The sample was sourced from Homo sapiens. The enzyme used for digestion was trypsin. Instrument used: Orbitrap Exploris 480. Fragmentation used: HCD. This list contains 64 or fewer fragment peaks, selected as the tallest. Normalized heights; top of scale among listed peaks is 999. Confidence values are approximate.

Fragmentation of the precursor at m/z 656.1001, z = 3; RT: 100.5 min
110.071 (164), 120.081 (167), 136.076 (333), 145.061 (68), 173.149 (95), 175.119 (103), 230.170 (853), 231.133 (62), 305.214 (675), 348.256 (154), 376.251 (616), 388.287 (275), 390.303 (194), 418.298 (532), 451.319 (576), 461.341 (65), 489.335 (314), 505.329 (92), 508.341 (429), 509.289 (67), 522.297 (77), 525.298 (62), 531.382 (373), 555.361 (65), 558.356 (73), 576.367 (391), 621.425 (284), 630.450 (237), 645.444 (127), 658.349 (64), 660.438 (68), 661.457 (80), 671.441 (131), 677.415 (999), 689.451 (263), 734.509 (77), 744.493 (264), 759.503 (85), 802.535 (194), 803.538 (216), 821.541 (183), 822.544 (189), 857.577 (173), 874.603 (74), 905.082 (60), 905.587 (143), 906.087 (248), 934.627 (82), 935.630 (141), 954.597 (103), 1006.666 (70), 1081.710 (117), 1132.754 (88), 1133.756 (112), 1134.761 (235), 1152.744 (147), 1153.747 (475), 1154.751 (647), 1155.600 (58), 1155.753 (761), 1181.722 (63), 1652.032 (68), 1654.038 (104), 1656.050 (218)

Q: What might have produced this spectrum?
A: [+304.2071]-LIVNLK[+304.2071]PEK[+304.2071]
Match probability: 99%
Alternatives: n/a

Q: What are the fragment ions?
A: 305.214 intact tag; 390.303 a1+; 418.298 b1+; 451.319 y1+; 531.382 b2+; 555.361 y4++; 630.450 b3+; 645.444 b6++; 660.438 internal-NLK[+304.2071]; 677.415 y3+; 744.493 b4+; 759.503 internal-VNLK[+304.2071]; 857.577 b5+

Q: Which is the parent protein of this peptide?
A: Receptor-type tyrosine-protein phosphatase delta (PTPRD, P23468), residues 1071 to 1079.

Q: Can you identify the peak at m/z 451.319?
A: The peak at m/z 451.319 comes from y1+, that is, the last residue (K), charge 1+.